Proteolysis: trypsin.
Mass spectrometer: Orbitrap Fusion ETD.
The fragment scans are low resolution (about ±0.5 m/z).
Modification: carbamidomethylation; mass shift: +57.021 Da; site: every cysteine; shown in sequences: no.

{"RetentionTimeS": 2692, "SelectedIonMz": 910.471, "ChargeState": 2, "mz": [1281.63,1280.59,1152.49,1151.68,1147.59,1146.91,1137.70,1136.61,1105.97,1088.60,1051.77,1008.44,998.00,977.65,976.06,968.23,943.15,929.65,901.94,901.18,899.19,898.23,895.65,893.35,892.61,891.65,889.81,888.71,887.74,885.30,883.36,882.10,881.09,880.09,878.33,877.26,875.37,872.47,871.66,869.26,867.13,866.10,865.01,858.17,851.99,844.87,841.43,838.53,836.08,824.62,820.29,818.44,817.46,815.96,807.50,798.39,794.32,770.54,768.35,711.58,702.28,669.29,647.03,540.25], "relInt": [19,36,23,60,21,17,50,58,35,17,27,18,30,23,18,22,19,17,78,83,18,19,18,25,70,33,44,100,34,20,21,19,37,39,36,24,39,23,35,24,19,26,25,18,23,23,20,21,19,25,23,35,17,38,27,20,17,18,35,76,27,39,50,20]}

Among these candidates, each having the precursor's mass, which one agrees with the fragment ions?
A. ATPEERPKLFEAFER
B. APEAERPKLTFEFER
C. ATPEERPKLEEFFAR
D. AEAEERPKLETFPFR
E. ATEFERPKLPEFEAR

ATPEERPKLEEFFAR, candidate C.

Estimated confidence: 99%
Identified fragments: 540.25 y4, 669.29 y5, 798.39 y6, 1136.61 y9, 647.03 y10²⁺, 711.58 y11²⁺, 824.62 y13²⁺, 1151.68 b10, 1280.59 b11, 901.18 precursor-H2O²⁺, 1137.70 y9 M+1, 1152.49 b10 M+1, 1281.63 b11 M+1